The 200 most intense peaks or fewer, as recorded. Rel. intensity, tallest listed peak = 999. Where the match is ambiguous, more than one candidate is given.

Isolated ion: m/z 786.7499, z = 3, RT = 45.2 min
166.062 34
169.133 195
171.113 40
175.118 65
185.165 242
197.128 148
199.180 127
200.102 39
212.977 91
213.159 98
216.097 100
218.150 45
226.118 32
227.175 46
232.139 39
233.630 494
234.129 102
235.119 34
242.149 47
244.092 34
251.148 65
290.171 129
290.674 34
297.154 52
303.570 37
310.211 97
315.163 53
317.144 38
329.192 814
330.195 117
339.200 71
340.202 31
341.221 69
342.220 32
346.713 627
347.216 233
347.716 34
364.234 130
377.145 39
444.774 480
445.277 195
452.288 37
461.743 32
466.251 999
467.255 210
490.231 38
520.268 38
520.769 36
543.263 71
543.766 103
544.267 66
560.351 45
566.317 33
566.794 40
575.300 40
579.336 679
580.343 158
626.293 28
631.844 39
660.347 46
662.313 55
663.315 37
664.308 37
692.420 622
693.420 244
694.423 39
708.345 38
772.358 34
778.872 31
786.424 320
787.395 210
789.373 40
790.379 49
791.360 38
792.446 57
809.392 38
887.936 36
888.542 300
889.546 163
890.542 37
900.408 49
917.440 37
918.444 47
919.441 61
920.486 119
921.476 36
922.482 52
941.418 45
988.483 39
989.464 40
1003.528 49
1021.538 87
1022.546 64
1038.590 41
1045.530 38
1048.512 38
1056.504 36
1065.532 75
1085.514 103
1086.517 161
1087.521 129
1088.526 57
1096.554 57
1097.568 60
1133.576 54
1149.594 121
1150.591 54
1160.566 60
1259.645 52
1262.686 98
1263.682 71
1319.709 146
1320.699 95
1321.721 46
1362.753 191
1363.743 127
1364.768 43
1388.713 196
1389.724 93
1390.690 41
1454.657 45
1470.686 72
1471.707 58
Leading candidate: VLQATAHAQTQLGC(triox)PVIIHPGR, 90%
Chemical formula: C101H168N32O31S | Calculated monoisotopic mass: 2357.2274 Da | Bond coverage: 15 of 21 | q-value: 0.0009 | Species: Bos taurus | Stretches of unproven order: V1-L2, A4-A8, P15-V16
Peak annotations:
internal PV-CO 169.133
internal LG 171.113
y1 175.118
a2 185.165
internal PV 197.128
internal II-CO 199.180
internal QA 200.102
b2 213.159
internal II 227.175
y2 232.139
y4++ 233.630
y4++ M+1 234.129
internal HP 235.119
internal LQ 242.149
internal IH 251.148
y5++ 290.171
y5++ M+1 290.674
internal PVI 310.211
y3 329.192
y3 M+1 330.195
b3 341.221
y6++ 346.713
y6++ M+1 347.216
y6++ M+2 347.716
internal IIH 364.234
y8++ 444.774
y8++ M+1 445.277
y4 466.251
y4 M+1 467.255
y9++ 520.268
y9++ M+1 520.769
internal PVIIH 560.351
b11-NH3++ 566.794
b11++ 575.300
y5 579.336
y5 M+1 580.343
b12++ 631.844
b13++ 660.347
y6 692.420
y6 M+1 693.420
y6 M+2 694.423
b8 792.446
y8 888.542
y8 M+1 889.546
y8 M+2 890.542
b9 920.486
b10-H2O 1003.528
b10 1021.538
b10 M+1 1022.546
y10 1096.554
b11 1149.594
b11 M+1 1150.591
b12 1262.686
b12 M+1 1263.682
b13 1319.709
b14 1470.686

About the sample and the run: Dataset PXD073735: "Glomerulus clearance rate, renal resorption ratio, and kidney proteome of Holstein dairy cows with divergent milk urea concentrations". The specimen is from Bos taurus. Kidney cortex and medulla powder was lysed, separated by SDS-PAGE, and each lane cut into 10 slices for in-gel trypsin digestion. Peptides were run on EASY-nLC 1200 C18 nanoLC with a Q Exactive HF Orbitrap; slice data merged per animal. Sample conditions: strain: German Holstein; material: kidney cortex and medulla; medium: total mixed ration, 15% crude protein. The digestion used trypsin. The instrument in this experiment was Q Exactive HF.